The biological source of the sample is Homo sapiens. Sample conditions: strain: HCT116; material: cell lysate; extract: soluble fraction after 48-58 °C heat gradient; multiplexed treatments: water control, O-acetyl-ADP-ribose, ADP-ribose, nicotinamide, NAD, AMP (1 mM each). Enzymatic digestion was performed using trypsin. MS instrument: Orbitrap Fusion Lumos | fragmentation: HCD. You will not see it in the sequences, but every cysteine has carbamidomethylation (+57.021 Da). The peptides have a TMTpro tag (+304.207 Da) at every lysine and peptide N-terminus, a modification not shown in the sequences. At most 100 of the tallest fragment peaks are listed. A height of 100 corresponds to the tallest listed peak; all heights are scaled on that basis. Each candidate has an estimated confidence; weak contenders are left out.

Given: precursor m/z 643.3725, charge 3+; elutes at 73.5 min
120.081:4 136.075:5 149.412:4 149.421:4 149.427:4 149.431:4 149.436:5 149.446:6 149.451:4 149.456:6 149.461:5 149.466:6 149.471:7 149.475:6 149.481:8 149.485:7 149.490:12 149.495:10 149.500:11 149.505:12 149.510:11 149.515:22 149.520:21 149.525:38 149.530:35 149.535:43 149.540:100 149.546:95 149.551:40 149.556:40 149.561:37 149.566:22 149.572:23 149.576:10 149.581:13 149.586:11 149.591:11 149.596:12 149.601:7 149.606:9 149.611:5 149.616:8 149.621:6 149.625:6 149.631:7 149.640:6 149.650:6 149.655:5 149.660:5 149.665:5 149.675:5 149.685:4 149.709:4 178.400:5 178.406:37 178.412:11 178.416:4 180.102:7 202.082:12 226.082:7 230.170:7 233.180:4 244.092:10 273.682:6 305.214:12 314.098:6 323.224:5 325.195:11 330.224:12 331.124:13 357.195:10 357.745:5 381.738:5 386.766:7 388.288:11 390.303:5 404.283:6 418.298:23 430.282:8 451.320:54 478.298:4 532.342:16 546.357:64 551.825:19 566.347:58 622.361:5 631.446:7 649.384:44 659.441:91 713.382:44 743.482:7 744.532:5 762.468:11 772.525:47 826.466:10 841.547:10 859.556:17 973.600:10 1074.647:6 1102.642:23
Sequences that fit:
#1 LQLLSNEIM[+15.9949]DK: 99%
Monoisotopic mass: 1927.0945 Da
Precursor error: +0.6 ppm
Intensity explained: 36%
Cleavages seen: 10 of 10
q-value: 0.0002
Protein match: Centromere protein F (CENPF, P49454)
Fragment matches:
m/z 659.441: b3
m/z 546.357: b2
m/z 566.347: y2
m/z 451.320: y1
m/z 772.525: b4
m/z 649.384: y3-CH4SO
m/z 713.382: y3
m/z 1102.642: b7
m/z 418.298: b1
m/z 859.556: b5
m/z 331.124: internal SNE
m/z 305.214: tag ion
m/z 762.468: y4-CH4SO
m/z 325.195: y3-CH4SO++
m/z 973.600: b6
m/z 841.547: b5-H2O
m/z 357.195: y3++
m/z 826.466: y4
m/z 631.446: a3
m/z 1074.647: a7
m/z 390.303: a1
m/z 744.532: a4